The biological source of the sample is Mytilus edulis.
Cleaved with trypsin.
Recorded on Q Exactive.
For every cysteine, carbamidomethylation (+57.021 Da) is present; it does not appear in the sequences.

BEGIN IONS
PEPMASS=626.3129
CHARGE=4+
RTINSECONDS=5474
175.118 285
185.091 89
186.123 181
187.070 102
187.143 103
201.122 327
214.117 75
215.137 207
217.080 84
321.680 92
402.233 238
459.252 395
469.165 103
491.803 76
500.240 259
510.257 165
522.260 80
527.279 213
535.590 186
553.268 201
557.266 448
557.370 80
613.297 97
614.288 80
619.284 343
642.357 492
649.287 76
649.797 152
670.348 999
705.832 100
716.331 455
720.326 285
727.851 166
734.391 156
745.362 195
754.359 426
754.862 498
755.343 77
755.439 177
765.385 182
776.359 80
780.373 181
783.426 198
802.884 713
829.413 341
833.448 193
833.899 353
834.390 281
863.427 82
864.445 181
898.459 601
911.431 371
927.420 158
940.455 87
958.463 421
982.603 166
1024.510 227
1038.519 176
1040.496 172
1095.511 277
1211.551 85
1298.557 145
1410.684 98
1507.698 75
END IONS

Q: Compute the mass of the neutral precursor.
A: Multiplying (m/z − 1.00728) by 4 gives a neutral mass of 2501.222 Da.

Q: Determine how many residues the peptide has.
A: It contains 21 residues.

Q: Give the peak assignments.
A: 175.118 is y_1 | 201.122 is int. LS | 469.165 is int. SDHE | 500.240 is b_4 | 535.590 is y_13^3 | 553.268 is y_4 | 557.266 is b_5 | 649.287 is y_10^2 | 670.348 is b_6 | 705.832 is y_11^2 | 716.331 is y_5 | 745.362 is y_12-H2O^2 | 754.359 is y_12^2 | 754.862 is y_12^2 isotope | 755.439 is a_7 | 783.426 is b_7 | 802.884 is y_13^2 | 829.413 is y_6 | 898.459 is b_8 | 940.455 is y_7-H2O | 958.463 is y_7 | 1095.511 is y_8 | 1507.698 is y_12

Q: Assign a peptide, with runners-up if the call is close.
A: {"VREDGLLDPPLSDHEIYTNYR": "99%"}

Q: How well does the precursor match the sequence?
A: Against the calculated m/z of 626.3119, the error is +1.5 ppm.

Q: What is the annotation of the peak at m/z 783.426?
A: m/z 783.426 is assigned as b_7, that is, the first 7 residues (VREDGLL), charge 1+.

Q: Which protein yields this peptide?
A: glutamate synthase (ferredoxin) (MEDL_12458, A0A8S3QPV7), residues 711 to 731.

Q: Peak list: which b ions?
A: b4, b5, b6, b7 and b8.